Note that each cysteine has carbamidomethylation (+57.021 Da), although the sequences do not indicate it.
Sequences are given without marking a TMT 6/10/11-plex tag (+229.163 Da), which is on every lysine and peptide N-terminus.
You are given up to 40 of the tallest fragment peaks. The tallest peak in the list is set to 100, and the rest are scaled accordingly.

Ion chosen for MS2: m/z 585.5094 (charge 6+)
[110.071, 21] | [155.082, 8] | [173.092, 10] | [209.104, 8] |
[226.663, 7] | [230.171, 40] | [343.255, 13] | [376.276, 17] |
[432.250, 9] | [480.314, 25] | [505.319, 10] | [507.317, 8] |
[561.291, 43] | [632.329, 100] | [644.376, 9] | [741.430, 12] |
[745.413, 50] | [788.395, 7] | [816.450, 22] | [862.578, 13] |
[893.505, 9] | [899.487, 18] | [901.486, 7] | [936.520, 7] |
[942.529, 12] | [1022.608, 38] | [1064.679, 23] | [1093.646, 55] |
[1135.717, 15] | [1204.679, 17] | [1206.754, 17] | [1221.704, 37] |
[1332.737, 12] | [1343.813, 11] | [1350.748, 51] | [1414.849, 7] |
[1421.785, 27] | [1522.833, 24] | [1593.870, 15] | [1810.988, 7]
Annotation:
1064.679,y7
1135.717,y8
1206.754,y9
1343.813,y10
1414.849,y11
343.255,b1
480.314,b2
893.505,b6
1810.988,b12
110.071,immonium H
230.171,cleaved tag
Shortlist:
1) IHIGENPYKNADGLIAHAAPKPPQLR - very likely, 90%
Chemical formula: C151[13C]12H262N41[15N]3O41
Theoretical neutral mass: 3507.0083 Da
Share of listed intensity explained: 22%
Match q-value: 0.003
From protein: Zinc finger protein 629 (ZNF629, Q9UEG4)
Location: 590-615
Organism: Homo sapiens
Residues whose order the peaks leave open: I3-N6, P7-D12, G13-I15, P20-R26

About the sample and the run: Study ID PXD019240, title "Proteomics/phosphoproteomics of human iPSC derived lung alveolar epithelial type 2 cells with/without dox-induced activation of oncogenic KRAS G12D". The sample was sourced from Homo sapiens. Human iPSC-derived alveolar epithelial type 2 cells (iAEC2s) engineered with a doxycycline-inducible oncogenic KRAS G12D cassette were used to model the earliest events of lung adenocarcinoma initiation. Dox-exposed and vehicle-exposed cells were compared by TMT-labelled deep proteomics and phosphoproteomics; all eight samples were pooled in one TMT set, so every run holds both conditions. Sample conditions: strain: iPSC line with NKX2-1 GFP and SFTPC tdTomato reporters; material: iPSC-derived alveolar epithelial type 2 cells; genotype: doxycycline-inducible KRAS G12D in AAVS1; extract: whole proteome; tmt mix: doxycycline vs vehicle. Protease used: trypsin. The instrument used was Q Exactive HF-X. Where isotope peaks gave a fragment's charge, it was converted to its singly charged m/z.